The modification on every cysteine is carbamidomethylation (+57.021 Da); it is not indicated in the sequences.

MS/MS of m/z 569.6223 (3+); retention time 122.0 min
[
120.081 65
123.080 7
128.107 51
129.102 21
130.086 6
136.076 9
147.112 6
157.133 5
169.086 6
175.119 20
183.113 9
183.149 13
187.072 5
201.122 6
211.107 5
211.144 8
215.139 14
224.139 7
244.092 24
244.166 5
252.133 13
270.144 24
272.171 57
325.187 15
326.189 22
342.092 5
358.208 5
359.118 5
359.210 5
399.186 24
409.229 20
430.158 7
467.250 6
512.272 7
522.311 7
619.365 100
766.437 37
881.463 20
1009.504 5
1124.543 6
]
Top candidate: (ac)-LNELADQDFPLHPR
Chance of being right: 0.90
Chemical formula: C76H115N21O24 | Monoisotopic mass: 1705.8424 Da | Explained intensity: 75% | Backbone bonds with an ion: 11 of 13 | Neutral mass: 1705.845 Da | Order not shown by the fragments: L1-N2, D6-Q7
Fragment ions: imm(F) 120.08, a1 128.11, y1 175.12, int PL-CO 183.15, int AD 187.07, int PL 211.14, int NE 244.09, b2-H2O 252.13, b2 270.14, y2 272.17, int DQD 359.12, b3 399.19, y3 409.23, int ADQD 430.16, b4 512.27, y4 522.31, y5 619.37, y6 766.44, y7 881.46, y9 1124.54

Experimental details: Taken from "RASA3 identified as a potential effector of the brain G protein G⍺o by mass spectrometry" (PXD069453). Sample organism: Mus musculus. Peptides were produced with trypsin as the protease. Acquired on Q Exactive Plus with HCD.